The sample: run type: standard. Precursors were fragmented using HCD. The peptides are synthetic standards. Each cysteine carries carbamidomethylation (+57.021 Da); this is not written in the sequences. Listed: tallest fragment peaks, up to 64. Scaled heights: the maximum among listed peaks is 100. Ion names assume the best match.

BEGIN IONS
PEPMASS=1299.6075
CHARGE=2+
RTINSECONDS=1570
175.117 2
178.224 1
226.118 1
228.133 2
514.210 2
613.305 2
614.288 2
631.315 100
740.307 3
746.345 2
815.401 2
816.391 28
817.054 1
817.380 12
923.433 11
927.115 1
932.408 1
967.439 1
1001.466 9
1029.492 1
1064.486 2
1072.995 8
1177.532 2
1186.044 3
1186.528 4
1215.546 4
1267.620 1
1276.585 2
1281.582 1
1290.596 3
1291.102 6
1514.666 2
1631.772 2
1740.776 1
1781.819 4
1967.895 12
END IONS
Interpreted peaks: 175.117: y1, 631.315: y6, 746.345: y7, 817.380: y8, 932.408: y9, 1276.585: y13, 1631.772: y17, 816.391: y17 2+, 923.433: y19 2+, 1072.995: y22 2+, 1186.044: y24 2+, 228.133: b2, 967.439: b9, 1781.819: b18, 1967.895: b20, 613.305: y6-H2O, 614.288: y6-NH3, 1064.486: y22-NH3 2+, 1177.532: y24-NH3 2+, 1290.596: p-H2O 2+, 1291.102: p-NH3 2+, 226.118: internal-QP
Assignment: VQPEPSDVDGAARGSSLDADPQSSGR, 90%
Calculated monoisotopic mass: 2597.1954 Da; Explained intensity: 86%; Backbone bonds with an ion: 10 of 25